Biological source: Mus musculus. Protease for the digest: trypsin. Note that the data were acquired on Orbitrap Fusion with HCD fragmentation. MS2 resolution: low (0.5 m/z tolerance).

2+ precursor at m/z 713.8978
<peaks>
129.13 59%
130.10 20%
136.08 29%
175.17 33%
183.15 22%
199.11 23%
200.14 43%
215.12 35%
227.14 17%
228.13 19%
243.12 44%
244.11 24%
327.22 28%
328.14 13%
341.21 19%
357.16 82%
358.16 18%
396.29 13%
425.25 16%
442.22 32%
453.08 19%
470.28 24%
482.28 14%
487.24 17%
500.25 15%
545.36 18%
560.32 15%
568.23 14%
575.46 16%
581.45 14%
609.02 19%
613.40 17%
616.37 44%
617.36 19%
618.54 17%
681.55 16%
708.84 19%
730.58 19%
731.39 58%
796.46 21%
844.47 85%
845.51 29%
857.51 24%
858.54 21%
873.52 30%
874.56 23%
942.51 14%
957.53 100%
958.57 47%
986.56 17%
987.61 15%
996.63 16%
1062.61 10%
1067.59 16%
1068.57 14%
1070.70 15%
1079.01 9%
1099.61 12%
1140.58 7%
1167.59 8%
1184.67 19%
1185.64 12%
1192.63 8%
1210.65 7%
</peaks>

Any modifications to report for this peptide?
None.

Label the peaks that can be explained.
y5 = 545.36, y6 = 616.37, y7 = 731.39, y8 = 844.47, y9 = 957.53, y10 = 1070.70, y11 = 1184.67, b2 = 243.12, b3 = 357.16, b4 = 470.28, b9 = 996.63, b11 = 1167.59, y1-H2O = 129.13, a2 = 215.12, b3 M+1 = 358.16, y6 M+1 = 617.36, y8 M+1 = 845.51, y9 M+1 = 958.57, y11 M+1 = 1185.64

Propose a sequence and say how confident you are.
LENILLDANGNIK
Probability correct: 0.99

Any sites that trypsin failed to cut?
No.